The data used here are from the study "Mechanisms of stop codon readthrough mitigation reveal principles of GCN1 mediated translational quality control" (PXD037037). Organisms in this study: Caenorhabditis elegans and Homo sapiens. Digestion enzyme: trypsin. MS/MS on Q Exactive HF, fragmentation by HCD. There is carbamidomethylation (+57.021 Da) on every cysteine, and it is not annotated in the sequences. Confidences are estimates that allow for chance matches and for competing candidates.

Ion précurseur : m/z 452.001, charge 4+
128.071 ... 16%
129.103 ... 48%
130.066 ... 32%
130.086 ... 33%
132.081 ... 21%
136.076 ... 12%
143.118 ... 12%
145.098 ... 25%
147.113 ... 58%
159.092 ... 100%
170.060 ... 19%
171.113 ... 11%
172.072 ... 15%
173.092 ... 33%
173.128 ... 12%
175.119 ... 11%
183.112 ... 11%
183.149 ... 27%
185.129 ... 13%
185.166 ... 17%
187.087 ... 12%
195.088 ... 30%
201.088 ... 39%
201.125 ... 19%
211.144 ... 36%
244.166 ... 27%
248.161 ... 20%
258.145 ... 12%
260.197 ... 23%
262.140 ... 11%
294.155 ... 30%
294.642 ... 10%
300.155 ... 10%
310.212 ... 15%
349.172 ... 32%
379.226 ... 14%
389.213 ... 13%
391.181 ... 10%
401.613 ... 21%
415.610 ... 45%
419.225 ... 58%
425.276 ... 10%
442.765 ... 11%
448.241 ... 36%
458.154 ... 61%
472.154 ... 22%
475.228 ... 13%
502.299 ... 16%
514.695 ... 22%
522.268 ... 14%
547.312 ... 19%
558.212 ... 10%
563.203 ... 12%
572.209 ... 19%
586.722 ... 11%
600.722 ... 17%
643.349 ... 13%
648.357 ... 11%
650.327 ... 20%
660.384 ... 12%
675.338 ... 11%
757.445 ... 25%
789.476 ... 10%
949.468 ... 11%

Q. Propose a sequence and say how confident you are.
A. GHVIDQVAEVPLVVSDK
Probability: 0.99

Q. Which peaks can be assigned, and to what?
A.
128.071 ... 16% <?>
129.103 ... 48% <y1-18>
130.066 ... 32% <?>
130.086 ... 33% <y1-17>
132.081 ... 21% <?>
136.076 ... 12% <?>
143.118 ... 12% <?>
145.098 ... 25% <?>
147.113 ... 58% <y1>
159.092 ... 100% <?>
170.060 ... 19% <?>
171.113 ... 11% <?>
172.072 ... 15% <?>
173.092 ... 33% <?>
173.128 ... 12% <?>
175.119 ... 11% <?>
183.112 ... 11% <?>
183.149 ... 27% <?>
185.129 ... 13% <?>
185.166 ... 17% <?>
187.087 ... 12% <?>
195.088 ... 30% <b2>
201.088 ... 39% <?>
201.125 ... 19% <?>
211.144 ... 36% <?>
244.166 ... 27% <?>
248.161 ... 20% <?>
258.145 ... 12% <?>
260.197 ... 23% <?>
262.140 ... 11% <y2>
294.155 ... 30% <b3>
294.642 ... 10% <?>
300.155 ... 10% <VAE internal>
310.212 ... 15% <VPL internal>
349.172 ... 32% <y3>
379.226 ... 14% <y7^2+>
389.213 ... 13% <?>
391.181 ... 10% <?>
401.613 ... 21% <?>
415.610 ... 45% <?>
419.225 ... 58% <?>
425.276 ... 10% <?>
442.765 ... 11% <?>
448.241 ... 36% <y4>
458.154 ... 61% <?>
472.154 ... 22% <?>
475.228 ... 13% <?>
502.299 ... 16% <?>
514.695 ... 22% <?>
522.268 ... 14% <b5>
547.312 ... 19% <y5>
558.212 ... 10% <?>
563.203 ... 12% <?>
572.209 ... 19% <?>
586.722 ... 11% <?>
600.722 ... 17% <?>
643.349 ... 13% <?>
648.357 ... 11% <?>
650.327 ... 20% <b6>
660.384 ... 12% <?>
675.338 ... 11% <?>
757.445 ... 25% <y7>
789.476 ... 10% <?>
949.468 ... 11% <b9>

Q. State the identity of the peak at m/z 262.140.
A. The signal at m/z 262.140 corresponds to y2, namely the last 2 residues (DK), charge 1+.

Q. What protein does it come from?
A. Large ribosomal subunit protein uL4 (rpl-4, O02056, Caenorhabditis elegans), residues 140 to 156.